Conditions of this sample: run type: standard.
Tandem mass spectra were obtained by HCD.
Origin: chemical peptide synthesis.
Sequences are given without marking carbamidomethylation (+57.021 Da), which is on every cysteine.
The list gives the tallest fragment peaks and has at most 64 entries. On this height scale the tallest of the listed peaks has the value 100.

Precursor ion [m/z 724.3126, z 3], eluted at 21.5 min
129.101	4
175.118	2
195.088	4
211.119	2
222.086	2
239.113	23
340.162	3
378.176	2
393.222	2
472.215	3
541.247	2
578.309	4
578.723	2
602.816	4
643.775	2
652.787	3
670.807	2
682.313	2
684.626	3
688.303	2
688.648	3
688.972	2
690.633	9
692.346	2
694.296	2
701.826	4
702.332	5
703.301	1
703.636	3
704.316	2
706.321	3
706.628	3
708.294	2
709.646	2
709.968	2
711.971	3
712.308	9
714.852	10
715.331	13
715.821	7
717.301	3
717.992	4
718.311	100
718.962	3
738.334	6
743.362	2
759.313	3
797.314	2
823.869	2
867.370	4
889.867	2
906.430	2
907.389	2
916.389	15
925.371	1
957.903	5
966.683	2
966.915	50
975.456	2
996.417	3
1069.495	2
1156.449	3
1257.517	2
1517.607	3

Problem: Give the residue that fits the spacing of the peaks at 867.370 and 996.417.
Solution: The separation is 129.047, consistent with glutamate (E) at residue mass 129.043.

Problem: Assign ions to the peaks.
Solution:
- y1 +R, 175.118
- y3 +AF, 393.222
- y5 +GQ, 578.309
- y6 +C, 738.334
- y7 +E, 867.370
- y8 +E, 996.417
- y9 +C, 1156.449
- y9++, 578.723
- y10 +T, 1257.517
- y12 +PY, 1517.607
- y12++, 759.313
- y15++ +GEK, 916.389
- y16++ +T, 966.915
- y17+++ +H, 690.633
- b2 +TH, 239.113
- b3 +T, 340.162
- b11++, 652.787
- b12++ +E, 717.301
- b13++ +C, 797.314
- b15++ +GQ, 889.867
- b16++ +A, 925.371
- y15-H2O++, 907.389
- y16-H2O++, 957.903
- b11-H2O++, 643.775
- b12-H2O++, 708.294
- a2, 211.119
- parent-H2O+++, 718.311

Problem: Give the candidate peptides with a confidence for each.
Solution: THTGEKPYTCEECGQAFR - 99%